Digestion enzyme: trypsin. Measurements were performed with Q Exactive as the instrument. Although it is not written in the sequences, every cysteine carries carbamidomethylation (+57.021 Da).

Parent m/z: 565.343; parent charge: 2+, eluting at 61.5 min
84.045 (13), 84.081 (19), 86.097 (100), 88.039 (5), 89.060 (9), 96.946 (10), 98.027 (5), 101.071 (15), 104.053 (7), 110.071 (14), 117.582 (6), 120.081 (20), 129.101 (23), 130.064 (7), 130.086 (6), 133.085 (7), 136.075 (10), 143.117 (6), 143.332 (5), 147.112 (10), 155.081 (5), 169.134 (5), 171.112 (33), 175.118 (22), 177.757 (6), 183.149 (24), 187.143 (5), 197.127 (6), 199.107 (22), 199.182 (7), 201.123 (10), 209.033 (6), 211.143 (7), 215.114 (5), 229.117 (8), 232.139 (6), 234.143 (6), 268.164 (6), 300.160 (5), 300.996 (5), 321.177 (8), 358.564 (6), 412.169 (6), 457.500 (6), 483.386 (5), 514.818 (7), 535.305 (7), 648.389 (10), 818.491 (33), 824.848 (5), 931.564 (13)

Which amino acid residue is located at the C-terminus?
K (lysine).

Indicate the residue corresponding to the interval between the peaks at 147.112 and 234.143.
Delta = 87.031; match: serine (S) (residue mass 87.032).

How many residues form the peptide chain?
11 residues in total.

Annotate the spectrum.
{"y1 +K": 147.112, "y2 +S": 234.143, "y3 +S": 321.177, "y5 +TL": 535.305, "y6 +L": 648.389, "y8 +GL": 818.491, "y10^2+ +PI": 514.818, "b2 +TP": 199.107, "y1-H2O": 129.101, "y1-NH3": 130.086, "a2": 171.112, "internal-PI-CO": 183.149, "internal-LS": 201.123, "internal-PI": 211.143, "internal-PIG": 268.164, "imm. K-NH3": 84.081, "imm. L/I": 86.097}

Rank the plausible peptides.
TPIGLLTLSSK - 99%

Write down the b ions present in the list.
b2.

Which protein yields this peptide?
DUF5666 domain-containing protein (NITMOv2_4586, A0A0K2GJD1), residues 76 to 86.

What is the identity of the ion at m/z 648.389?
The peak at m/z 648.389 is the ion y6, which here means the last 6 residues (LTLSSK), charge 1+.

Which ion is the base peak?
m/z 86.097 is identified as imm. L/I, representing the immonium ion of leucine or isoleucine.